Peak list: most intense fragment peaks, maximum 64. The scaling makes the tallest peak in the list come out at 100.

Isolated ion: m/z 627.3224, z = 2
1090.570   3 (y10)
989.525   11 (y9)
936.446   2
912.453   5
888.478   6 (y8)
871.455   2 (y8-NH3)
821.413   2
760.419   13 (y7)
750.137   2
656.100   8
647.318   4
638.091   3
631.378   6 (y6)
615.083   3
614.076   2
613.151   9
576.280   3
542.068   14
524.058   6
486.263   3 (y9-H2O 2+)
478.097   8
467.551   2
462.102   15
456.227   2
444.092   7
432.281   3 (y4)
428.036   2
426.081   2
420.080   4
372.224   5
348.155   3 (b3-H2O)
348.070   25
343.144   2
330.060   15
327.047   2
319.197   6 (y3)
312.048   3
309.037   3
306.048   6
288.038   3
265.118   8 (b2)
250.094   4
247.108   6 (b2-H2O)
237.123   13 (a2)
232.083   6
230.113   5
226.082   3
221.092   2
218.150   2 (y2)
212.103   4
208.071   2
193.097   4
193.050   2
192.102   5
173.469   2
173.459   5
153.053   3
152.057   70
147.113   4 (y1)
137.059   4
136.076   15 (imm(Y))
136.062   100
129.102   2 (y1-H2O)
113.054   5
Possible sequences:
1) YTTQEAQITAK (confidence 99%)
Modified residues: none
Chemical formula: C54H88N14O20
Theoretical neutral mass: 1252.6299 Da
Backbone bonds with an ion: 9 of 10
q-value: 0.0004
Precursor neutral mass: 1252.630 Da

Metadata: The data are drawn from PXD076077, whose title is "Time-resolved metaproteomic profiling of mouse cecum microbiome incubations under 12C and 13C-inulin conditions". Enzyme used for proteolysis: trypsin. Mass spectrometer: Orbitrap Fusion. Fragmentation method: HCD.